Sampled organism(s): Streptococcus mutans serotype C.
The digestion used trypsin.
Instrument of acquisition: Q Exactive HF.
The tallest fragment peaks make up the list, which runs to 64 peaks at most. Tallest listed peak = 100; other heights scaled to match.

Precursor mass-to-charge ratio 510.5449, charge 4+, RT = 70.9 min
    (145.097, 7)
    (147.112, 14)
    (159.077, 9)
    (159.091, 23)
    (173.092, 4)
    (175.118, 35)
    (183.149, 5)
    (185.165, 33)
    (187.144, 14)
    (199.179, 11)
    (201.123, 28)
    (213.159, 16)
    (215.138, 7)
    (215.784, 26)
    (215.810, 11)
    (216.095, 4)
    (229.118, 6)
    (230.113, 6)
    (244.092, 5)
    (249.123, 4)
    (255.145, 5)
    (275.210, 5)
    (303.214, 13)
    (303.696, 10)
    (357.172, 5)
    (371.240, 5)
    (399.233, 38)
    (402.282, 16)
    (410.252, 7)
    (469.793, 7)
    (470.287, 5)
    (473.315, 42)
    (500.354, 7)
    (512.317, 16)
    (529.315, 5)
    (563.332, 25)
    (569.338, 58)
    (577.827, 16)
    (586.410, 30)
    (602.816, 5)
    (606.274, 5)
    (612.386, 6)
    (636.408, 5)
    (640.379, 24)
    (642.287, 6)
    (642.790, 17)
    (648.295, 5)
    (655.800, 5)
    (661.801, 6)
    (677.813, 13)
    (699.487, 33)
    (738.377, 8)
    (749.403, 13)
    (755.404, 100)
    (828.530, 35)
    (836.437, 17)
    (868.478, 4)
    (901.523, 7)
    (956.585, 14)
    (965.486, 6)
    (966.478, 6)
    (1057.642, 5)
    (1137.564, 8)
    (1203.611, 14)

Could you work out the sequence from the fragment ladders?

The precursor ion at m/z 510.5449 carries charge 4+, so its neutral mass is 2038.150 Da.

Reading the y ions from the C-terminus, with water plus a proton (19.018) as the start:
y1 175.118: +156.100 = R
y2 303.214: +128.096 = K
y3 402.282: +99.068 = V
y4 473.315: +71.033 = A
y5 586.410: +113.095 = L/I
y6 699.487: +113.077 = L/I
y7 828.530: +129.043 = E
y8 956.585: +128.055 = Q
y9 1057.642: +101.057 = T
The whole peptide (MH+) lies 981.52 above the last y ion, matching residues left unassigned

b-ion series, N-terminus onward, starting at 1.007 (a proton):
b ion 399.233: +398.226 = residues left unassigned
b ion 512.317: +113.084 = L/I
b ion 569.338: +57.021 = G
b ion 640.379: +71.041 = A
b ion 755.404: +115.025 = D
b ion 868.478: +113.074 = L/I

Given the precursor mass, the b ion at 868.478 and the y ion at 1057.642 break bonds that are 114.05 apart: N

Combined: [398.226]LGADLNTQELLAVKR. These steps give only the mass of each gap. L = Leu or Ile.

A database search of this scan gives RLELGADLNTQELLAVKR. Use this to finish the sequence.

The gap of 398.226 is RLE, calculated 398.228.
Peptide mass: 2038.153 Da (calculated).

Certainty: very strong, 99%
Peak assignments:
175.118 y1
201.123 int(DL-CO)
229.118 int(DL)
230.113 int(TQ)
244.092 int(GAD)
303.214 y2
371.240 a3
399.233 b3
402.282 y3
469.793 y8-H2O++
470.287 y8-NH3++
473.315 y4
512.317 b4
529.315 y9++
569.338 b5
577.827 y10-NH3++
586.410 y5
612.386 a6
640.379 b6
699.487 y6
738.377 b7-NH3
755.404 b7
828.530 y7
868.478 b8
956.585 y8
1057.642 y9